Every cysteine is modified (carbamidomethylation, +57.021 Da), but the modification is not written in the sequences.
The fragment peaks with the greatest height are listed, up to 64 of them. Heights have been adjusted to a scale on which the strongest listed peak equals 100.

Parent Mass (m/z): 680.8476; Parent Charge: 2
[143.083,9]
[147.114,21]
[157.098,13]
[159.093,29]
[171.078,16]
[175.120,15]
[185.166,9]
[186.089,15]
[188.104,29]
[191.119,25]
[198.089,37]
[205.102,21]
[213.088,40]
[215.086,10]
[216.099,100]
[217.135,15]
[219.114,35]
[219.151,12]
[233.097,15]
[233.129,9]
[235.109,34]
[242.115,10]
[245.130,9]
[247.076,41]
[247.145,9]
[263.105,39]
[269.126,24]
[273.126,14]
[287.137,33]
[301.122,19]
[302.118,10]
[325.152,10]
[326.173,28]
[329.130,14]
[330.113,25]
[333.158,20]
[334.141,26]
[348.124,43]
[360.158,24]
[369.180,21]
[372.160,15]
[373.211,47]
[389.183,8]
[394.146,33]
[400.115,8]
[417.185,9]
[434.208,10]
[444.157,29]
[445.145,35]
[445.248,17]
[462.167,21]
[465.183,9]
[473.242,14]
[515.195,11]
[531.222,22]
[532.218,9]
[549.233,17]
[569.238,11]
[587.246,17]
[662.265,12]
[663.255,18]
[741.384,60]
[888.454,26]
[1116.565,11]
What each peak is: y1 at 147.11 | a2 at 217.14 | b2 at 245.13 | b3 at 360.16 | y3 at 373.21 | a4 at 445.25 | b4 at 473.24 | y7 at 741.38 | y8 at 888.45 | y10 at 1116.57
Peptide matches:
1. FPDIFPGVDPEK (99%)
Modified residues: none | Calculated mass: 1359.6711 Da | Precursor error: +7.0 ppm | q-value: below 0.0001 | Protein match: Cytochrome P450 (A0A8R1WF28) | Protein's organism: Bombyx mori | Order not fixed by the main ion series: F1-P2, P6-D9, P10-E11

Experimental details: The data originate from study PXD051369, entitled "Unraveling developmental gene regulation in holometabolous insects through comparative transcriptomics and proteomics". Species of origin: Bombyx mori. The sample: material: whole animal; time: egg, freshly laid (white); stage: egg. Proteolysis was carried out with trypsin. Recorded with HCD fragmentation (instrument: Orbitrap Exploris 480).